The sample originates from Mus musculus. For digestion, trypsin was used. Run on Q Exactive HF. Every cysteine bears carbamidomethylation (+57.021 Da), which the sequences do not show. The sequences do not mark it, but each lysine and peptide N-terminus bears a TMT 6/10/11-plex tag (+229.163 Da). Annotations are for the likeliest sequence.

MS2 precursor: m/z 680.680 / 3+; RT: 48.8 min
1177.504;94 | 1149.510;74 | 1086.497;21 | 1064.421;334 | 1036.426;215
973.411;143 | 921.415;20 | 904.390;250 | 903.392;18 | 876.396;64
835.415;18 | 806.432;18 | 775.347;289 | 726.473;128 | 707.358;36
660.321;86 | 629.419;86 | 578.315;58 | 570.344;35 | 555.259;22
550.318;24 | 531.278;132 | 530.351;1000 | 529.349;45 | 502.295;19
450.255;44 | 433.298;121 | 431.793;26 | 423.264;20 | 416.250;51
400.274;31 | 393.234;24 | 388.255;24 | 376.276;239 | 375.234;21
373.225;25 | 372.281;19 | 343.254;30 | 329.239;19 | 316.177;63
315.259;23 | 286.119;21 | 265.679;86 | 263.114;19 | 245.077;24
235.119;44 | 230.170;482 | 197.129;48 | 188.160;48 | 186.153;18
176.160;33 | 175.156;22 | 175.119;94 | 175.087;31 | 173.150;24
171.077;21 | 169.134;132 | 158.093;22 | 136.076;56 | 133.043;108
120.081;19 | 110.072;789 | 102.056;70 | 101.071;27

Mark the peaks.
376.276 y_1 +K, 433.298 y_2 +G, 530.351 y_3 +P, 265.679 y_3^2, 629.419 y_4 +V, 726.473 y_5 +P, 416.250 b_1 +W, 531.278 b_2 +D, 660.321 b_3 +E, 775.347 b_4 +D, 904.390 b_5 +E, 1064.421 b_6 +C, 1177.504 b_7 +I, 388.255 a_1, 876.396 a_5, 1036.426 a_6, 1149.510 a_7, 169.134 int. PV-CO, 197.129 int. PV, 235.119 int. HP, 245.077 int. DE, 102.056 E immonium, 110.072 H immonium, 133.043 C(cam) immonium, 230.170 cleaved tag

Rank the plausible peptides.
* WDEDECIHPVPGK [0.99]

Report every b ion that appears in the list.
b1, b2, b3, b4, b5, b6 and b7.

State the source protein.
Fibrillin-2 (Fbn2, Q61555), residues 1000 to 1012.

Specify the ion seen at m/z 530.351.
That's y_3 at m/z 530.351, in other words the last 3 residues (PGK), charge 1+.

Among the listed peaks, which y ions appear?
y1, y2, y3, y4 and y5.